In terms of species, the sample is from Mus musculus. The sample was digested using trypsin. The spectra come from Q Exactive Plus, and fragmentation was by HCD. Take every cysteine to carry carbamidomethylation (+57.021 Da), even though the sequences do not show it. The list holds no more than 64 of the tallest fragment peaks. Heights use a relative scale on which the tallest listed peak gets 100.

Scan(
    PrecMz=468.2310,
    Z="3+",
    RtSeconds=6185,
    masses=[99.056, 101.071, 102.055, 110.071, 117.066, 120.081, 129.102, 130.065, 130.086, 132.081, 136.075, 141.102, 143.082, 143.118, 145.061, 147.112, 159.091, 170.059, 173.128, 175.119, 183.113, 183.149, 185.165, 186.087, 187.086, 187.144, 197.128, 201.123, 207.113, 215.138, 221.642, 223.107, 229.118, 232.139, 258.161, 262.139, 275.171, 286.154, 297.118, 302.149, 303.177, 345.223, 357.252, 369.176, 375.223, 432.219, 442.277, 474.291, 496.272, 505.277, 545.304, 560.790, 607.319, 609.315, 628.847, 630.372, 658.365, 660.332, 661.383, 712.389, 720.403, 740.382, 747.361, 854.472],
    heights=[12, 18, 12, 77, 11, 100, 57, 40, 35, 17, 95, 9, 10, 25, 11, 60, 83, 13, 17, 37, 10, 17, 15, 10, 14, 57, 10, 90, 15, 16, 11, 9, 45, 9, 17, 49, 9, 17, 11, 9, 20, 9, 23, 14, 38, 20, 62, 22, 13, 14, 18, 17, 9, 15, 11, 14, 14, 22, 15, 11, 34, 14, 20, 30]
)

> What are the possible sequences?
DLEGQLSDLEQR
Certainty: 0.99
Alternatives: none

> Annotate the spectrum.
immonium Q = 101.071, immonium E = 102.055, y1 = 175.119, a2 = 201.123, b2 = 229.118, y2-NH3 = 286.154, y2 = 303.177, y3 = 432.219, y4 = 545.304, y5 = 660.332, y6 = 747.361

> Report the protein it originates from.
Homer protein homolog 1 (Homer1, Q9Z2Y3), residues 312 to 323.

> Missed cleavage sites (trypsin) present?
None.

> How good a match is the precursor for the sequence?
The calculated m/z equals 468.2318; accordingly, the error equals -1.7 ppm.

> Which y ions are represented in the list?
y1, y2, y3, y4, y5 and y6.